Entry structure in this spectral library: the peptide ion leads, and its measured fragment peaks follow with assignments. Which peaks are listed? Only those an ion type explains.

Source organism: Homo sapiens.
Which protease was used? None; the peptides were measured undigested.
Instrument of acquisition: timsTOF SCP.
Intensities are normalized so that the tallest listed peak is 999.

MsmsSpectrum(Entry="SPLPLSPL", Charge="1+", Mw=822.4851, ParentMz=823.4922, mz=np.array([298.182, 316.191, 324.227, 395.232, 429.276, 480.322, 508.314, 526.324, 595.341, 639.411, 692.406]), height=np.array([177, 421, 26, 155, 34, 193, 503, 999, 45, 65, 40]), assignment=["b3", "y3", "internal LPL", "b4", "y4", "a5", "b5", "y5", "b6", "y6", "b7"])
Assignment confidence: 0.98

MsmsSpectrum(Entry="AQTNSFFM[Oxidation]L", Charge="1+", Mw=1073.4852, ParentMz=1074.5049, mz=np.array([279.139, 295.117, 349.153, 362.210, 382.177, 398.166, 426.209, 442.179, 450.199, 484.217, 502.228, 529.215, 573.273, 596.306, 621.300, 631.285, 632.269, 649.295, 660.307, 778.354, 779.340, 796.362, 811.399, 858.375, 875.400, 926.384, 943.404, 1010.504, 1057.491]), height=np.array([336, 230, 255, 223, 293, 204, 999, 219, 250, 576, 433, 384, 458, 476, 410, 922, 321, 770, 485, 266, 622, 523, 231, 182, 383, 397, 170, 393, 246]), assignment=["y2", "internal FM[Oxidation]", "internal NSF", "y3-CH4SO", "internal SFF", "b4-NH3", "y3", "internal FFM[Oxidation]", "internal TNSF", "b5-H2O", "b5", "internal SFFM[Oxidation]", "y4", "y5-CH4SO", "a6", "b6-H2O", "b6-NH3", "b6", "y5", "b7-H2O", "b7-NH3", "b7", "y7-CH4SO", "y7-NH3", "y7", "b8-NH3", "b8", "parent-CH4SO", "parent-NH3"])
Assignment confidence: 0.99